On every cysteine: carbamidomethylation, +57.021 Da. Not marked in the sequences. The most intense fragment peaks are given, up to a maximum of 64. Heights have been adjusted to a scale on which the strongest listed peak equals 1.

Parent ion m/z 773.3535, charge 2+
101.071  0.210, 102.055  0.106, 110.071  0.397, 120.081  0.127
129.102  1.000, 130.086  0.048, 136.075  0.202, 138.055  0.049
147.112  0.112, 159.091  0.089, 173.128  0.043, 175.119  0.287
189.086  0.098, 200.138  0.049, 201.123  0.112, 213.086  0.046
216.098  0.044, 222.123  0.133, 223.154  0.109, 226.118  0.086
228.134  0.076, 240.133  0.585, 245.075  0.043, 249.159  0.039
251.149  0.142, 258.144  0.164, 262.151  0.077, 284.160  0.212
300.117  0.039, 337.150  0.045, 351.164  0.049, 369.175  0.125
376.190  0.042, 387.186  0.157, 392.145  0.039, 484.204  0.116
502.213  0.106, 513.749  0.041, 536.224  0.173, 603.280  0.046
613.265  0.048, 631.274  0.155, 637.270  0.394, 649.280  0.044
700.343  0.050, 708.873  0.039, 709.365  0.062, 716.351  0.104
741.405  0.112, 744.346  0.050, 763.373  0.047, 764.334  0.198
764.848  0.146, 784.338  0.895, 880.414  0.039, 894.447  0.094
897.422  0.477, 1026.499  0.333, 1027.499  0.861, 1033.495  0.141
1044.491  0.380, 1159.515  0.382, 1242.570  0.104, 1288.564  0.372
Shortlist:
1. EKEDFIFTCNSR, 0.99
Modifications: only the fixed ones
Calculated monoisotopic mass: 1544.6929 Da
Precursor error: -0.3 ppm
Cleavages seen: 10 of 11
Species: Homo sapiens
Precursor neutral mass: 1544.692 Da
Order taken from the database: E1-K2
Peak identities: 102.06 a1, 120.08 imm F, 175.12 y1, 240.13 b2-H2O, 245.08 internal ED, 258.14 b2, 262.15 y2, 369.18 b3-H2O, 376.19 y3, 387.19 b3, 392.15 internal EDF, 484.20 b4-H2O, 502.21 b4, 536.22 y4, 631.27 b5-H2O, 637.27 y5, 649.28 b5, 784.34 y6, 897.42 y7, 1044.49 y8, 1159.52 y9, 1288.56 y10

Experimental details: The sample comes from Homo sapiens. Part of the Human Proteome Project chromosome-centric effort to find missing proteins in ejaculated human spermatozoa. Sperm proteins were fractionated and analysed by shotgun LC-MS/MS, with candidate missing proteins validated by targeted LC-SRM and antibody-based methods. Sample details: material: ejaculated spermatozoa. Proteolytic enzyme: trypsin. Frag. method: HCD.